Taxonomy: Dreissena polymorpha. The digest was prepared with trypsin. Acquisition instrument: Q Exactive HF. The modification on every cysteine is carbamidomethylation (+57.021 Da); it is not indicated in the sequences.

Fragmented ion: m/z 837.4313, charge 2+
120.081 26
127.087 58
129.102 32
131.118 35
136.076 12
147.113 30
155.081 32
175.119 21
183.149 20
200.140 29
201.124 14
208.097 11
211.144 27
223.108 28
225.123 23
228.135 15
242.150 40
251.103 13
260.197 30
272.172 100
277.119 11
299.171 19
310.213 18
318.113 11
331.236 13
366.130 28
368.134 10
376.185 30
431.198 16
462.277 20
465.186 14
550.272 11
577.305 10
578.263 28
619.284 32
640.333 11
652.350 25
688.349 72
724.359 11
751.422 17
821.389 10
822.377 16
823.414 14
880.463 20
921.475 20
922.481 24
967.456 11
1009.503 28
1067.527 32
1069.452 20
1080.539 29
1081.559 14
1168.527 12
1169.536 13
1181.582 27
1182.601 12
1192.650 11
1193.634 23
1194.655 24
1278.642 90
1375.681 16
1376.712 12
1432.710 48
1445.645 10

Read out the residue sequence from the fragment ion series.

Precursor m/z 837.4313 at 2+ works out to 1672.848 Da neutral mass.

y ions, from the C-terminus, starting at water plus a proton (19.018):
y1 147.113: +128.095 = K
y2 260.197: +113.084 = L/I
y(n) 652.350: +392.153 = a gap that this step does not resolve
y(n) 751.422: +99.072 = V
y(n) 880.463: +129.041 = E
y(n) 1009.503: +129.040 = E
y(n) 1080.539: +71.036 = A
y(n) 1181.582: +101.043 = T
y(n) 1278.642: +97.060 = P
y(n) 1375.681: +97.039 = P
y(n) 1432.710: +57.029 = G
MH+ exceeds the last y ion by 241.15, corresponding to possibly L/I + Q (order not shown)

b series from the N-terminal end, starting value H+ (1.007):
b2 242.150: +241.143 = possibly L/I + Q (order not shown)
b3 299.171: +57.021 = G

Result: [241.143]GPPTAEEV[392.153]LK, incomplete where a mass is shown. L stands for leucine or isoleucine, which have the same mass.

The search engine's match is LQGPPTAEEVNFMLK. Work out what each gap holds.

The gap of 241.143 is LQ, calculated 241.143.
The gap of 392.153 is NFM, calculated 392.152.
Calculated mass 1672.849 Da; observed 1672.848 Da.

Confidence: very high, 99%
Ions assigned: 147.113 is y1, 260.197 is y2, 652.350 is y5, 751.422 is y6, 880.463 is y7, 1009.503 is y8, 1080.539 is y9, 1181.582 is y10, 1278.642 is y11, 1375.681 is y12, 688.349 is y12++, 1432.710 is y13, 242.150 is b2, 299.171 is b3, 129.102 is y1-H2O, 225.123 is b2-NH3, 577.305 is b6-NH3, 120.081 is Imm-F